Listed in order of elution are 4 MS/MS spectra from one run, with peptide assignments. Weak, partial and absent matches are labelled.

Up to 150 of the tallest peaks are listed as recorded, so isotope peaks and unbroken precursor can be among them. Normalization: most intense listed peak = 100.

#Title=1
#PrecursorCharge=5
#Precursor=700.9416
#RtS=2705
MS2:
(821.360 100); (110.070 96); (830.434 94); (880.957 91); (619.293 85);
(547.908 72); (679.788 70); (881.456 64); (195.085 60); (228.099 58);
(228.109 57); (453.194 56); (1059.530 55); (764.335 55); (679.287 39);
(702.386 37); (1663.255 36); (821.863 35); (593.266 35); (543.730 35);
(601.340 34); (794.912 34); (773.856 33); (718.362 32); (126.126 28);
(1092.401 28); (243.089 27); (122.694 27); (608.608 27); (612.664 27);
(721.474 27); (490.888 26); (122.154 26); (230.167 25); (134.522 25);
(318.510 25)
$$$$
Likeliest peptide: HGGPADEERHVGDLGNVTAGK(+229.16)DGVANVSIEDR
Confidence: 90%
Monoisotopic mass: 3499.7243 Da
Source protein: Superoxide dismutase [Cu-Zn] (Sod1, P08228)
Taxon: Mus musculus
Assignments: y5 at 619.293 | y6 at 718.362 | y10 at 1059.530 | y13++ at 794.912 | y14++ at 830.434 | y15++ at 880.957 | b2 at 195.085 | b10++ at 543.730 | b11++ at 593.266 | b13++ at 679.287 | b13+++ at 453.194 | b14+++ at 490.888 | b15++ at 764.335 | b16++ at 821.360 | b16+++ at 547.908 | int AGK(+229.16)D at 601.340 | immonium H at 110.070 | whole tag at 230.167 | tag reporter at 126.126 | b16++ isotope at 821.863 | y15++ isotope at 881.456

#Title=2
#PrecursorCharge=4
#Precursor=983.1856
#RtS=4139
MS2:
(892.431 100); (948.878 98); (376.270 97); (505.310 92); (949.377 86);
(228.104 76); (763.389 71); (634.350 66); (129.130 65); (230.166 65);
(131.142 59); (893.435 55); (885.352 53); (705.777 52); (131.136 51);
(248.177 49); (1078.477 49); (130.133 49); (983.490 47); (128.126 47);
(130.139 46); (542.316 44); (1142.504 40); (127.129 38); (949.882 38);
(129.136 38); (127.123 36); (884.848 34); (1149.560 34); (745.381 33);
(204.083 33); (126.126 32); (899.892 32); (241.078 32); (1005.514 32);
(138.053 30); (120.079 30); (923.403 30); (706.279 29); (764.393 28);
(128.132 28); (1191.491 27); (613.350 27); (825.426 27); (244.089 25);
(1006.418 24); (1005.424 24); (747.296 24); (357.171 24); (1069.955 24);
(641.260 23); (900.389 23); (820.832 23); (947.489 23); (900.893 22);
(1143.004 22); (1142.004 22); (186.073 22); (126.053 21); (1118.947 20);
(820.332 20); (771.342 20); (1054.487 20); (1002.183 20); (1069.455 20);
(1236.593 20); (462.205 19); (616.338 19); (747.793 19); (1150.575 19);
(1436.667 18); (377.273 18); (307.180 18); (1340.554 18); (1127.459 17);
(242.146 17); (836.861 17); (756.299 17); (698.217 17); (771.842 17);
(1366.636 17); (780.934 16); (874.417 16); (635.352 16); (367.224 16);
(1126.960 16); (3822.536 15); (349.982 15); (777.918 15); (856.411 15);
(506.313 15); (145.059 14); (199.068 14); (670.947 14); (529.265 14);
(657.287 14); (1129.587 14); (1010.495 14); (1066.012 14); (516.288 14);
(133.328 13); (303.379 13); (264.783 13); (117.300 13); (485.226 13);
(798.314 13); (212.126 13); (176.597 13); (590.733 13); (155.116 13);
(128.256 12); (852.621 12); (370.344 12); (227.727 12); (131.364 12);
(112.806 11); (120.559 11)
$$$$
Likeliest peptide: (+229.16)-SRS(+79.97)APDGGDEETQEQLQDQIAESGSIEEEEK(+229.16)
Confidence: 55%
Could also be: (+229.16)-S(+79.97)RSAPDGGDEETQEQLQDQIAESGSIEEEEK(+229.16) 40%
Same sequence; the site is what is uncertain.
Source protein: WD repeat and FYVE domain-containing protein 3 (Wdfy3, Q6VNB8)
Taxon: Mus musculus
Assignments for the first candidate: y1 at 376.270 | y2 at 505.310 | y3 at 634.350 | y4 at 763.389 | y5 at 892.431 | y6 at 1005.514 | y8 at 1149.560 | y9 at 1236.593 | y11 at 1436.667 | b6 at 923.403 | b6++ at 462.205 | b10++ at 641.260 | b11++ at 705.777 | b12++ at 756.299 | b13++ at 820.332 | b14++ at 884.848 | b15++ at 948.878 | b16++ at 1005.424 | b17++ at 1069.455 | b18++ at 1126.960 | y3-H2O at 616.338 | y4-H2O at 745.381 | y5-H2O at 874.417 | b3-H3PO4 at 542.316 | b4-H3PO4 at 613.350 | b4-H3PO4++ at 307.180 | b6-H3PO4 at 825.426 | b9-H3PO4 at 1054.487 | b12-H2O++ at 747.296 | b13-H3PO4++ at 771.342 | b15-H3PO4++ at 899.892 | b19-H3PO4++ at 1142.004 | int SG at 145.059 | int QL at 242.146 | int QD at 244.089 | int LQD at 357.171 | int QLQD at 485.226 | whole tag at 230.166 | tag reporter at 126.126 | tag reporter at 127.123 | tag reporter at 127.129 | tag reporter at 128.126 | tag reporter at 128.132 | tag reporter at 129.130 | tag reporter at 129.136 | tag reporter at 130.133 | tag reporter at 130.139 | tag reporter at 131.136 | tag reporter at 131.142 | y1 isotope at 377.273 | y2 isotope at 506.313 | y3 isotope at 635.352 | b11++ isotope at 706.279 | b12-H2O++ isotope at 747.793 | y4 isotope at 764.393 | b13-H3PO4++ isotope at 771.842 | b13++ isotope at 820.832 | b14++ isotope at 885.352 | y5 isotope at 893.435 | b15-H3PO4++ isotope at 900.389 | b15-H3PO4++ 2nd isotope at 900.893 | b15++ isotope at 949.377 | b15++ 2nd isotope at 949.882 | b17++ isotope at 1069.955 | b18++ isotope at 1127.459 | b19-H3PO4++ isotope at 1142.504 | b19-H3PO4++ 2nd isotope at 1143.004

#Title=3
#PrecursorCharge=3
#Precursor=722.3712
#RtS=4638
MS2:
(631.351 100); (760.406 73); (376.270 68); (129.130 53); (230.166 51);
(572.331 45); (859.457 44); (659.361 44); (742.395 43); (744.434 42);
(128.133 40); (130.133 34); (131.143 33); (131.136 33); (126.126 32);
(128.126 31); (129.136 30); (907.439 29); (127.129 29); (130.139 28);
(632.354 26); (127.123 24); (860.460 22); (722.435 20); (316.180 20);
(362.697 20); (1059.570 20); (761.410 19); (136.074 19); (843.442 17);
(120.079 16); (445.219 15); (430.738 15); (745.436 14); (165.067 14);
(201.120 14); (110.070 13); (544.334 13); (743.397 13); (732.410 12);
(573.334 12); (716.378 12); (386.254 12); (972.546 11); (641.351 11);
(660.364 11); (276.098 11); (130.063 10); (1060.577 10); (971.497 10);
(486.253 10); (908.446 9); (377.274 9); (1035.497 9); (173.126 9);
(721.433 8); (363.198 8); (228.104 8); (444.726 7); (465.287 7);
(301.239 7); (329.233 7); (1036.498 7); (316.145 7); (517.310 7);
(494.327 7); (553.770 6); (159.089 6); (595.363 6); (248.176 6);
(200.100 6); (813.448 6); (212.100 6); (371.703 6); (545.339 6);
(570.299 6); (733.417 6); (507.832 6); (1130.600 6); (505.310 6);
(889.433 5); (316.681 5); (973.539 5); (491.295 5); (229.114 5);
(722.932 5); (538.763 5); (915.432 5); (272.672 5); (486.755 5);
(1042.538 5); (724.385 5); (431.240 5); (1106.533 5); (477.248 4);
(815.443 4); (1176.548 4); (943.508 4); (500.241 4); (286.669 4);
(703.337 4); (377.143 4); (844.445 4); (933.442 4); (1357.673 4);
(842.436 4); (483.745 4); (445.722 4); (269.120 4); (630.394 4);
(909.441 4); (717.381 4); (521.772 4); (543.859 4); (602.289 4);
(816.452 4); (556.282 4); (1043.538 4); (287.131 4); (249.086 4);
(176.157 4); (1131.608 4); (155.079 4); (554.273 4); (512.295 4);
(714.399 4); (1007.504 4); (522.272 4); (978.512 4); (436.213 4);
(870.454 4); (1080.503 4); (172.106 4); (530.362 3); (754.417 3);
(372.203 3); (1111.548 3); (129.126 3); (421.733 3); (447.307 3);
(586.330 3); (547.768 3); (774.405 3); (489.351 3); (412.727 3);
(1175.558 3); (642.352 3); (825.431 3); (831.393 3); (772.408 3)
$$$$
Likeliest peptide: (+229.16)-VGWSTM(+15.99)QASLDLGT(-18.01)DK(+229.16)
Confidence: 85%
Could also be: other 15%
Monoisotopic mass: 2164.1240 Da
Source protein: ATP-dependent RNA helicase DDX1 (Ddx1, Q91VR5)
Taxon: Mus musculus
Assignments: y1 at 376.270 | y2 at 491.295 | y4 at 631.351 | y4++ at 316.180 | y5 at 744.434 | y6 at 859.457 | y7 at 972.546 | y8 at 1059.570 | y9 at 1130.600 | b1 at 329.233 | b2 at 386.254 | b3 at 572.331 | b4 at 659.361 | b5 at 760.406 | b6 at 907.439 | b7 at 1035.497 | b8 at 1106.533 | y6-NH3 at 842.436 | y8-NH3 at 1042.538 | y8-NH3++ at 521.772 | b4-H2O at 641.351 | b5-H2O at 742.395 | b6-CH4SO at 843.442 | b6-H2O at 889.433 | b7-CH4SO at 971.497 | b9-H2O at 1175.558 | b11-CH4SO at 1357.673 | a1 at 301.239 | a3 at 544.334 | a5 at 732.410 | a7 at 1007.504 | int QA-CO at 172.106 | int SL-CO at 173.126 | int QA at 200.100 | int SL at 201.120 | int LD at 229.114 | int TM(+15.99) at 249.086 | int QAS-H2O at 269.120 | int M(+15.99)Q at 276.098 | int QAS at 287.131 | int SLD at 316.145 | int TM(+15.99)Q at 377.143 | immonium W at 159.089 | whole tag at 230.166 | tag reporter at 126.126 | tag reporter at 127.123 | tag reporter at 127.129 | tag reporter at 128.126 | tag reporter at 128.133 | tag reporter at 129.126 | tag reporter at 129.130 | tag reporter at 129.136 | tag reporter at 130.133 | tag reporter at 130.139 | tag reporter at 131.136 | tag reporter at 131.143 | y4++ isotope at 316.681 | y1 isotope at 377.274 | y8-NH3++ isotope at 522.272 | a3 isotope at 545.339 | b3 isotope at 573.334 | y4 isotope at 632.354 | b4-H2O isotope at 642.352 | b4 isotope at 660.364 | a5 isotope at 733.417 | b5-H2O isotope at 743.397 | y5 isotope at 745.436 | b5 isotope at 761.410 | b6-CH4SO isotope at 844.445 | y6 isotope at 860.460 | b6 isotope at 908.446 | b6 2nd isotope at 909.441 | b7 isotope at 1036.498 | y8-NH3 isotope at 1043.538 | y8 isotope at 1060.577 | y9 isotope at 1131.608

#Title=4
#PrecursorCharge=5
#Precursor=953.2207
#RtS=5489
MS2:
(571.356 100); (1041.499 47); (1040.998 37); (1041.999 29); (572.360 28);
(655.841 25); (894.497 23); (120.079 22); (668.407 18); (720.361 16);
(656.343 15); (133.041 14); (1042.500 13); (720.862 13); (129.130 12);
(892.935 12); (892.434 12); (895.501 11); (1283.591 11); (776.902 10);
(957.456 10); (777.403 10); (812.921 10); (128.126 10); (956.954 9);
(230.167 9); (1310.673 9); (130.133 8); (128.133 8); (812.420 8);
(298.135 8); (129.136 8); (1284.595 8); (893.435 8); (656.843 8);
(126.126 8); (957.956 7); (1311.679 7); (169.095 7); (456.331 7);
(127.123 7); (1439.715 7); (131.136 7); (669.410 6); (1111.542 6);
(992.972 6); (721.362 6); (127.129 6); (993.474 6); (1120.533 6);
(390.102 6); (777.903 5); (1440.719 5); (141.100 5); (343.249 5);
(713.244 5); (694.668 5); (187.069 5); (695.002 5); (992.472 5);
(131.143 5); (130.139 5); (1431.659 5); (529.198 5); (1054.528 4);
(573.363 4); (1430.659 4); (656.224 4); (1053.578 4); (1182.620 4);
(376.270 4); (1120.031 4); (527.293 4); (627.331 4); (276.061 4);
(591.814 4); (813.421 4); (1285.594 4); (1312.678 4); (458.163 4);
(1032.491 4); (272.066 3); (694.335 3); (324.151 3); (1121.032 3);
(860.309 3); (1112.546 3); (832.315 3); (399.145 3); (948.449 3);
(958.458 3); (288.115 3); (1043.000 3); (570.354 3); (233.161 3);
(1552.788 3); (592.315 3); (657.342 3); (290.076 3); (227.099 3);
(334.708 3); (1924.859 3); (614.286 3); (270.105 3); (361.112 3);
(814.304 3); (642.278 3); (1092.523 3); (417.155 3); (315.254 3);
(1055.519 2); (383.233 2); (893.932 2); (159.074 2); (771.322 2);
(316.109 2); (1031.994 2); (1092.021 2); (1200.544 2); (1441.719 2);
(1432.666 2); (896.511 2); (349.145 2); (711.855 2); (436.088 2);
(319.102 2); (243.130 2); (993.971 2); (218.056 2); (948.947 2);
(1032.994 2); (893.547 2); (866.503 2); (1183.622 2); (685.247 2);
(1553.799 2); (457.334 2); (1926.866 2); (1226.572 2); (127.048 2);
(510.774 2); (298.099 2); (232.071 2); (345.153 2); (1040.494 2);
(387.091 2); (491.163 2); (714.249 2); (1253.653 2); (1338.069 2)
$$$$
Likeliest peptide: (+229.16)-LLDPPEC(+57.02)GN(+0.98)GFIETGEEC(+57.02)DC(+57.02)GTPAEC(+57.02)ALEGAEC(+57.02)C(+57.02)K(+229.16)K(+229.16)
Confidence: 90%
Monoisotopic mass: 4761.1291 Da
Source protein: Disintegrin and metalloproteinase domain-containing protein 22 (Adam22, Q9R1V6)
Taxon: Mus musculus
Assignments: y1 at 376.270 | y3 at 893.547 | y4 at 1053.578 | y4++ at 527.293 | y5 at 1182.620 | y5++ at 591.814 | y6 at 1253.653 | y6++ at 627.331 | y7 at 1310.673 | y7++ at 655.841 | y8 at 1439.715 | y8++ at 720.361 | y9 at 1552.788 | y9++ at 776.902 | y10++ at 812.420 | y11++ at 892.434 | y12++ at 956.954 | y13++ at 992.472 | y14++ at 1040.998 | y14+++ at 694.335 | y16++ at 1120.031 | b1 at 343.249 | b2 at 456.331 | b3 at 571.356 | b4 at 668.407 | b6 at 894.497 | b7 at 1054.528 | b8 at 1111.542 | b9 at 1226.572 | b10 at 1283.591 | b11 at 1430.659 | y12-NH3++ at 948.449 | y14-H2O++ at 1031.994 | y14-NH3++ at 1032.491 | a1 at 315.254 | a6 at 866.503 | int PA-CO at 141.100 | int TG at 159.074 | int PA at 169.095 | int GE at 187.069 | int C(+57.02)G at 218.056 | int PE at 227.099 | int C(+57.02)A at 232.071 | int IE at 243.130 | int ETG-H2O at 270.105 | int EC(+57.02)-H2O at 272.066 | int C(+57.02)D at 276.061 | int ETG at 288.115 | int EC(+57.02) at 290.076 | int GEE-H2O at 298.099 | int PAE at 298.135 | int GEE at 316.109 | int C(+57.02)GT at 319.102 | int PPE at 324.151 | int C(+57.02)AL at 345.153 | int AEC(+57.02) at 361.112 | int C(+57.02)GN(+0.98)G at 390.102 | int ETGE at 417.155 | int C(+57.02)DC(+57.02) at 436.088 | int PAEC(+57.02) at 458.163 | int PAEC(+57.02)A at 529.198 | int PAEC(+57.02)AL at 642.278 | int PPEC(+57.02)GN(+0.98) at 656.224 | immonium F at 120.079 | immonium C(cam) at 133.041 | whole tag at 230.167 | tag reporter at 126.126 | tag reporter at 127.123 | tag reporter at 127.129 | tag reporter at 128.126 | tag reporter at 128.133 | tag reporter at 129.130 | tag reporter at 129.136 | tag reporter at 130.133 | tag reporter at 130.139 | tag reporter at 131.136 | tag reporter at 131.143 | b2 isotope at 457.334 | b3 isotope at 572.360 | b3 2nd isotope at 573.363 | y5++ isotope at 592.315 | y7++ isotope at 656.343 | y7++ 2nd isotope at 656.843 | y7++ 3rd isotope at 657.342 | b4 isotope at 669.410 | y14+++ isotope at 694.668 | y14+++ 2nd isotope at 695.002 | y8++ isotope at 720.862 | y8++ 2nd isotope at 721.362 | y9++ isotope at 777.403 | y9++ 2nd isotope at 777.903 | y10++ isotope at 812.921 | y10++ 2nd isotope at 813.421 | y11++ isotope at 892.935 | y11++ 2nd isotope at 893.435 | y11++ 3rd isotope at 893.932 | b6 isotope at 895.501 | b6 2nd isotope at 896.511 | y12-NH3++ isotope at 948.947 | y12++ isotope at 957.456 | y12++ 2nd isotope at 957.956 | y12++ 3rd isotope at 958.458 | y13++ isotope at 992.972 | y13++ 2nd isotope at 993.474 | y13++ 3rd isotope at 993.971 | y14-NH3++ isotope at 1032.994 | y14++ isotope at 1041.499 | y14++ 2nd isotope at 1041.999 | y14++ 3rd isotope at 1042.500 | b8 isotope at 1112.546 | y16++ isotope at 1120.533 | y16++ 2nd isotope at 1121.032 | y5 isotope at 1183.622 | b10 isotope at 1284.595 | b10 2nd isotope at 1285.594 | y7 isotope at 1311.679 | y7 2nd isotope at 1312.678 | b11 isotope at 1431.659 | b11 2nd isotope at 1432.666 | y8 isotope at 1440.719 | y8 2nd isotope at 1441.719 | y9 isotope at 1553.799

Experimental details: Taxon: Mus musculus. Conditions of this sample: run type: fraction series; material: striatum; mixed conditions: vehicle + L-dopa and sitagliptin + L-dopa; fraction: fraction 03. Digestion protease: trypsin. Acquisition details: instrument Orbitrap Exploris 240, fragmentation HCD.